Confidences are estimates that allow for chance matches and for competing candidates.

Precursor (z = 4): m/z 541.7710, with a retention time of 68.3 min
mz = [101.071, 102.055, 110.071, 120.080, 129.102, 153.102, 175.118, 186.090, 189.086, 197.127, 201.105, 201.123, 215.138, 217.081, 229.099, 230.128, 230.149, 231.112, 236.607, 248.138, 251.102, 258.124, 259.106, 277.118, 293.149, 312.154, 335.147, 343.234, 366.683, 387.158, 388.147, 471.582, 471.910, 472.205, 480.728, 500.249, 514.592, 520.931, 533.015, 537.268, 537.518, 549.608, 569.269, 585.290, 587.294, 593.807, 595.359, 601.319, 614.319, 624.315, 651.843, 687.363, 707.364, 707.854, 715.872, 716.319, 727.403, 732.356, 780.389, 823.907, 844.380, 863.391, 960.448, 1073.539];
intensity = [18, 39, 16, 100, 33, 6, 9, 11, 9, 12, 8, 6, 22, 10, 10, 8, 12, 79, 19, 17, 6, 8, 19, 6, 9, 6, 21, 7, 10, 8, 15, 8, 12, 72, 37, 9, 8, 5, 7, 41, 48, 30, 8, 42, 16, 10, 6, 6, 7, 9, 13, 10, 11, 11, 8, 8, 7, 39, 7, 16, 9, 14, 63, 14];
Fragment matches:
175.12	y1+ +R
335.15	y2+ +C(+57.02)
472.21	y3+ +H
236.61	y3++
585.29	y4+ +L
293.15	y4++
732.36	y5+ +F
366.68	y5++
863.39	y6+ +M
960.45	y7+ +P
480.73	y7++
1073.54	y8+ +L
537.27	y8++
601.32	y9++ +K
651.84	y10++ +T
715.87	y11++ +Q
780.39	y12++ +E
823.91	y13++ +S
549.61	y13+++
587.29	y14+++ +L
707.36	y11-NH3++
258.12	b2-H2O+
259.11	b2-NH3+
388.15	b3-NH3+
500.25	b4-H2O+
716.32	b6-H2O+
844.38	b7-H2O+
593.81	b10-H2O++
707.85	b12-H2O++
101.07	a1+
248.14	a2+
537.52	precursor-NH3++++
189.09	int SE-CO
201.11	int PM-CO
201.12	int LS
217.08	int SE
229.10	int PM
230.15	int TK
277.12	int FE
343.23	int TKL
102.06	imm. E
110.07	imm. H
120.08	imm. F
Peptide matches: {"QFELSEQTKLPMFLHC(+57.02)R": 0.99}
Formula: C96H150N26O27S2
Calculated mass: 2163.0605 Da
Error: -2.6 ppm
Taxon: Homo sapiens
Residues whose order the peaks leave open: Q1-E3

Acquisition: In terms of species, the sample is from Homo sapiens. Sample details: extract: whole proteome; method: triplex SILAC (light/medium/heavy), basic reversed-phase fractionation, Q Exactive; silac mix: light lenalidomide 1 uM, medium lenalidomide 10 uM, heavy DMSO; fraction: 21. Protein digestion was performed with trypsin. Note that fragmentation was by HCD.